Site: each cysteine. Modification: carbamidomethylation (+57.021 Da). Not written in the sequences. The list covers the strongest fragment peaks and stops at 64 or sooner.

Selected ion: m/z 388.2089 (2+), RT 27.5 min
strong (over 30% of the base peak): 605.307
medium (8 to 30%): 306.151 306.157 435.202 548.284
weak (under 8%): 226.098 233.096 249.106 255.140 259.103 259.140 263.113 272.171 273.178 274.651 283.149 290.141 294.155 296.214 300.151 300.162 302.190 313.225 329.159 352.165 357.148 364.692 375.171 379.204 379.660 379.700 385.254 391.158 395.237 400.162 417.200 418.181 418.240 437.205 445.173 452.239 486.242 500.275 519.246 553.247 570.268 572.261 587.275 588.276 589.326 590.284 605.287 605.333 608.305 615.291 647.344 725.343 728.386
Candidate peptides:
1) GLGIEMR | highly likely
Mods: none | Molecular formula: C32H58N10O10S | Calculated monoisotopic mass: 774.4058 Da | Mass error: -3.3 ppm | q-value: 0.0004 | Protein's organism: Caulobacter vibrioides | Neutral mass: 774.403 Da | Order not shown by the fragments: G1-L2, M6-R7
Peak assignments: 605.307 -> y5 | 306.157 -> y2 | 435.202 -> y3 | 548.284 -> y4 | 588.276 -> y5-NH3 | 417.200 -> y3-H2O | 418.181 -> y3-NH3 | 379.204 -> p-H2O²⁺ | 294.155 -> y5-H2O²⁺ | 274.651 -> y4²⁺ | 379.700 -> p-NH3²⁺

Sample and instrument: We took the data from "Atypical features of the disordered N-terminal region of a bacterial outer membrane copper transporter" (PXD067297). The sample was taken from Caulobacter vibrioides NA1000. Conditions of this sample: strain: NA1000; medium: PYE. Enzyme used for proteolysis: trypsin. Instrument of acquisition: timsTOF Pro.